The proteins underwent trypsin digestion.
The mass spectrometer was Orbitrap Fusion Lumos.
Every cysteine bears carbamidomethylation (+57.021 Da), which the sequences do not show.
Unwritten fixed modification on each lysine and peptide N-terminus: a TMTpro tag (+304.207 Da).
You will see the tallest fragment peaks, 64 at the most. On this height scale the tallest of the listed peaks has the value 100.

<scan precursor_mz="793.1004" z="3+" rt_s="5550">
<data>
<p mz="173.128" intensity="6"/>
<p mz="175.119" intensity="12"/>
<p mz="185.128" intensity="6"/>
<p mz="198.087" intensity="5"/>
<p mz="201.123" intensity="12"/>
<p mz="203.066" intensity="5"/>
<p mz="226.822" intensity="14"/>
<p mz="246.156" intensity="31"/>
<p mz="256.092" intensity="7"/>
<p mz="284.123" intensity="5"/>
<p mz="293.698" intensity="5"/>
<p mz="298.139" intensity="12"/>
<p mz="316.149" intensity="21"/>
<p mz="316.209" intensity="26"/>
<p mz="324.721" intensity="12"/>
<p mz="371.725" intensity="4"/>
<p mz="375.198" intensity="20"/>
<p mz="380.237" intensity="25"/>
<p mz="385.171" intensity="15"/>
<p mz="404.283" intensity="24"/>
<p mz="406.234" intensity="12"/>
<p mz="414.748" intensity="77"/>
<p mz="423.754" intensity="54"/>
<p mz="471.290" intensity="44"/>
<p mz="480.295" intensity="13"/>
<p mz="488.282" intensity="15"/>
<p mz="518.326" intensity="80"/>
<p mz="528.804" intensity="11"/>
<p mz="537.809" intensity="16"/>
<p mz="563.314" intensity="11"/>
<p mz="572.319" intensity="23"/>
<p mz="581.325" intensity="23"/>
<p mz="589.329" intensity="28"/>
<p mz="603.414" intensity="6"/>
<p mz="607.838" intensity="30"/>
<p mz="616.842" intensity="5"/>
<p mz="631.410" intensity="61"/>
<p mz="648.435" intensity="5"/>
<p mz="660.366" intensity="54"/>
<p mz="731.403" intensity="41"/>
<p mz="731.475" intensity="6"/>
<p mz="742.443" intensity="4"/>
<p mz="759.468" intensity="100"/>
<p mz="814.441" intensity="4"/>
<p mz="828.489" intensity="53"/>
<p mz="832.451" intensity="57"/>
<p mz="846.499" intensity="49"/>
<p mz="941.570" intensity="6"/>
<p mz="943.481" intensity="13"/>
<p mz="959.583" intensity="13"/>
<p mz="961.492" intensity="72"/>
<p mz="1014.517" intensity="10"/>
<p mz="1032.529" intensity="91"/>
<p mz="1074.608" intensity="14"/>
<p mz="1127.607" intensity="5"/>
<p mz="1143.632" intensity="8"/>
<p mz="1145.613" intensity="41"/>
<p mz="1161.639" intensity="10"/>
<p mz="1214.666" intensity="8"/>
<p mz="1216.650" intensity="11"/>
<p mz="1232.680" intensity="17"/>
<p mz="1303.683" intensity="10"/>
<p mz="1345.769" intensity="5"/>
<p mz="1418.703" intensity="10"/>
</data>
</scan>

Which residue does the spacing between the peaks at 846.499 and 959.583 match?
Delta = 113.084; match: leucine or isoleucine (L/I) (residue mass 113.084).

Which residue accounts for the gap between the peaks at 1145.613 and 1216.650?
The observed gap, 71.037, agrees with the residue mass of alanine (A), 71.037.

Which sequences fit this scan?
VNLQSLDSALAETAATIEAR
How sure: 99%

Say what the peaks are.
175.119 -> y1, 246.156 -> y2, 375.198 -> y3, 488.282 -> y4, 589.329 -> y5, 660.366 -> y6, 731.403 -> y7, 832.451 -> y8, 961.492 -> y9, 1032.529 -> y10, 1145.613 -> y11, 1216.650 -> y12, 1303.683 -> y13, 1418.703 -> y14, 404.283 -> b1, 518.326 -> b2, 631.410 -> b3, 759.468 -> b4, 846.499 -> b5, 959.583 -> b6, 1074.608 -> b7, 1161.639 -> b8, 1232.680 -> b9, 1345.769 -> b10, 814.441 -> y8-H2O, 943.481 -> y9-H2O, 1014.517 -> y10-H2O, 1127.607 -> y11-H2O, 742.443 -> b4-NH3, 828.489 -> b5-H2O, 941.570 -> b6-H2O, 1143.632 -> b8-H2O, 1214.666 -> b9-H2O, 603.414 -> a3, 731.475 -> a4, 173.128 -> internal-SL-CO, 185.128 -> internal-AL, 201.123 -> internal-SL, 203.066 -> internal-DS, 298.139 -> internal-SLD-H2O, 316.149 -> internal-SLD

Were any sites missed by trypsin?
Zero missed sites.